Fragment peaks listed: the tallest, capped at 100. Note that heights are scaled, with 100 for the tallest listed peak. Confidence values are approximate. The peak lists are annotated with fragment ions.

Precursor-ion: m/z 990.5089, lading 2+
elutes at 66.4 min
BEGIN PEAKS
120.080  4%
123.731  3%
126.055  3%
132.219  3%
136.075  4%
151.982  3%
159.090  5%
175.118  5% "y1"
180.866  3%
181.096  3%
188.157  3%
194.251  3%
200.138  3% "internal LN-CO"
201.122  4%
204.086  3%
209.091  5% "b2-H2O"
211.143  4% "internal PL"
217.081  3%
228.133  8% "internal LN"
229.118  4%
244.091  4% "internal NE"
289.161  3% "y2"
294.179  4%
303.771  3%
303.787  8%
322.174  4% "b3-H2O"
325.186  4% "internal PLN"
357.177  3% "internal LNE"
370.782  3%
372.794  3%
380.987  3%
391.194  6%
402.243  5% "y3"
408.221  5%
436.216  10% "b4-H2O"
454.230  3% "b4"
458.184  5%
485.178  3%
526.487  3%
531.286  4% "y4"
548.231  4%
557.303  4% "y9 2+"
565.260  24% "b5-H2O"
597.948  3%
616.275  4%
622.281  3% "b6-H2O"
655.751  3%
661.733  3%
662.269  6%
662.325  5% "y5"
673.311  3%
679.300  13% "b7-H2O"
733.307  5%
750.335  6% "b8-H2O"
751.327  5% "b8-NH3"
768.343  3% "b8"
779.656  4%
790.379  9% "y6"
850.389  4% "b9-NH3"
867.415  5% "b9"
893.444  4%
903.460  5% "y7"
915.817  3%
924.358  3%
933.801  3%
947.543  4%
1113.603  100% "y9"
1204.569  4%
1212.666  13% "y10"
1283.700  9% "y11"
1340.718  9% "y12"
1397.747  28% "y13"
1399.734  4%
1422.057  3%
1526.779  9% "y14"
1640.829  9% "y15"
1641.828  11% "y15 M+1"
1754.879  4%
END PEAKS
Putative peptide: EPLNEGGAVPLLQMEINR (near certain)
Mods: none
Formula: C85H142N24O28S
Theoretical neutral mass: 1979.0146 Da
Mass error: -5.7 ppm
Intensity explained: 67%
Cleavages seen: 14 of 17
Protein: Leucine zipper transcription factor-like protein 1 (LOC116298142, A0A6P8IBW7)
Position in protein: 142-159
Precursor neutral mass: 1979.003 Da

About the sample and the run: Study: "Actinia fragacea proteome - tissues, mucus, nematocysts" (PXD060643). Organism(s): Actinia fragacea. Recorded for this sample: extract: SDT buffer protein extract, trypsin digest. The protease here was trypsin. The measurements used Q Exactive HF as the mass spectrometer and HCD for fragmentation.